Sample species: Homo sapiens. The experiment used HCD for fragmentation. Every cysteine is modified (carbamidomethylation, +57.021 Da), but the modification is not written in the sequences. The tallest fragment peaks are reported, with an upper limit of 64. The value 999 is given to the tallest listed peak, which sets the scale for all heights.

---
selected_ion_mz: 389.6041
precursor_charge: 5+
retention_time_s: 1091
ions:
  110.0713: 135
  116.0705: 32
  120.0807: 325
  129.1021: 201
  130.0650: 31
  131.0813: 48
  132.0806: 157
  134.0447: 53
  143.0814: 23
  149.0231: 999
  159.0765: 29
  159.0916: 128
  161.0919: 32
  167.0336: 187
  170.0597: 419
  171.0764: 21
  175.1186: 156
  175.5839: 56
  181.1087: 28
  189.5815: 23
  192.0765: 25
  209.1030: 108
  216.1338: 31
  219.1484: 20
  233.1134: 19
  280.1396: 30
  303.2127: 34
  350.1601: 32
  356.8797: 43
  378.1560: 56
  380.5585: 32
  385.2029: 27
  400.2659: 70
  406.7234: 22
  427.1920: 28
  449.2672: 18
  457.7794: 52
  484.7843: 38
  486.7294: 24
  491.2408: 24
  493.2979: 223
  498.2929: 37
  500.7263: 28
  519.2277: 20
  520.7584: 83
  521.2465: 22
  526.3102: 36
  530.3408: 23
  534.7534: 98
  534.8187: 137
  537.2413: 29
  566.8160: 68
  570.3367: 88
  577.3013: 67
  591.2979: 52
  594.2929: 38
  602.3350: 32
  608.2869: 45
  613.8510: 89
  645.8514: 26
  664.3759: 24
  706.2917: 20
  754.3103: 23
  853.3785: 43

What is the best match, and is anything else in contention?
{"WAHASTSAM(ox)ADRINIKR": "very high, 99%"}

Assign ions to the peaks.
y8^2+ 493.30, y1 175.12, y9-CH4SO^2+ 534.82, imm(H) 110.07, imm(W) 159.09, y11-CH4SO^2+ 613.85, y10-CH4SO^2+ 570.34, y6^2+ 400.27, y9^2+ 566.82, y7^2+ 457.78, y8-NH3^2+ 484.78, y2 303.21, y10^2+ 602.34, y11^2+ 645.85, y4 530.34, y7-NH3^2+ 449.27

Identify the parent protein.
Cathepsin Z (CTSZ, Q9UBR2), residues 93 to 109.

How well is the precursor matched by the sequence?
The m/z should be 389.6032 in theory, so the error is +2.3 ppm.